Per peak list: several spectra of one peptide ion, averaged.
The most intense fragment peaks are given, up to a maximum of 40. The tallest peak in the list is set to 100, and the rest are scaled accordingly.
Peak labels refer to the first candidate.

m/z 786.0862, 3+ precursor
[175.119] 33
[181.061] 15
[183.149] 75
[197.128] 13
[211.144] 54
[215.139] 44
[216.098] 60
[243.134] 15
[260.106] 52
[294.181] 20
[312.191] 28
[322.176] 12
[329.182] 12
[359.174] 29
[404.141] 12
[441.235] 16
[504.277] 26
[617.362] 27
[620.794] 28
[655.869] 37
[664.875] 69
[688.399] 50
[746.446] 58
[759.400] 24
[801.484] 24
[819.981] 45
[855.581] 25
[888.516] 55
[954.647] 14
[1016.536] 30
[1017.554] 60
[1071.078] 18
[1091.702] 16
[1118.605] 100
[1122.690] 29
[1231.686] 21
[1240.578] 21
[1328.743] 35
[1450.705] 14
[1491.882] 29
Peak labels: 855.58: y8, 954.65: y9, 1091.70: y10, 1491.88: y14, 746.45: y14(2+), 819.98: y15(2+), 1071.08: y20(2+), 216.10: b2
Assignment: SQSSNDVFPTAMHVAALLALRK (high)
Modified residues: none
Chemical formula: C103H170N30O31S
Calculated mass: 2355.2369 Da
Backbone bonds with an ion: 6 of 21

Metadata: The specimen is from Escherichia coli. Acquired with HCD fragmentation.